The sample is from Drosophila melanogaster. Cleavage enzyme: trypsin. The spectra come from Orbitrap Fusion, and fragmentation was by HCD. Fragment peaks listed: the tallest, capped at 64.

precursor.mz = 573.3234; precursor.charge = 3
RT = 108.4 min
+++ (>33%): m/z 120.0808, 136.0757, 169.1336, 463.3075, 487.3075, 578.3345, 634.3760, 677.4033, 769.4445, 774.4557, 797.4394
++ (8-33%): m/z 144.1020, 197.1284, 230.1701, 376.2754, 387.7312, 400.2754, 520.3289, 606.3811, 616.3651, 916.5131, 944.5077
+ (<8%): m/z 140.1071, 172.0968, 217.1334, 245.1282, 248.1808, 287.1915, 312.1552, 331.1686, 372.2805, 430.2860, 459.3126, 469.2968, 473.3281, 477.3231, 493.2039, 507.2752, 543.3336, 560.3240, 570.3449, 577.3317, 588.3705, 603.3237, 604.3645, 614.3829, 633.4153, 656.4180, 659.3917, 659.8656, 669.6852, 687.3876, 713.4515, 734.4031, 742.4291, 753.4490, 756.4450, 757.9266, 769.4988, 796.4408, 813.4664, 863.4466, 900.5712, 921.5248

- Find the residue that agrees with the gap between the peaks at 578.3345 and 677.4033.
  The distance between the peaks is 99.0688, which fits the residue mass of valine (V), 99.0684.

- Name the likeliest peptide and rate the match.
  [+229.1629]-GLSFYFPVDSK[+229.1629]
Conf.: 0.99

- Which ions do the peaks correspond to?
  376.2754 is y1 +K[+229.1629], 463.3075 is y2 +S, 578.3345 is y3 +D, 677.4033 is y4 +V, 774.4557 is y5 +P, 387.7312 is y5(2+), 921.5248 is y6 +F, 287.1915 is b1 +[+229.1629]-G, 400.2754 is b2 +L, 487.3075 is b3 +S, 634.3760 is b4 +F, 797.4394 is b5 +Y, 944.5077 is b6 +F, 560.3240 is y3-H2O, 659.3917 is y4-H2O, 756.4450 is y5-H2O, 469.2968 is b3-H2O, 616.3651 is b4-H2O, 372.2805 is a2, 459.3126 is a3, 606.3811 is a4, 769.4445 is a5, 916.5131 is a6, 169.1336 is int PV-CO, 197.1284 is int PV, 217.1334 is int FP-CO, 245.1282 is int FP, 312.1552 is int PVD, 120.0808 is imm(F), 136.0757 is imm(Y), 230.1701 is cleaved tag

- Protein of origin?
  PHAF1 protein CG7083 (CG7083, Q9VSH9), residues 133 to 143.

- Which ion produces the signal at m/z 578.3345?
  m/z 578.3345 is labelled y3, which refers to the last 3 residues (DSK), charge 1+.

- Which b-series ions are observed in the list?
  b1, b2, b3, b4, b5 and b6.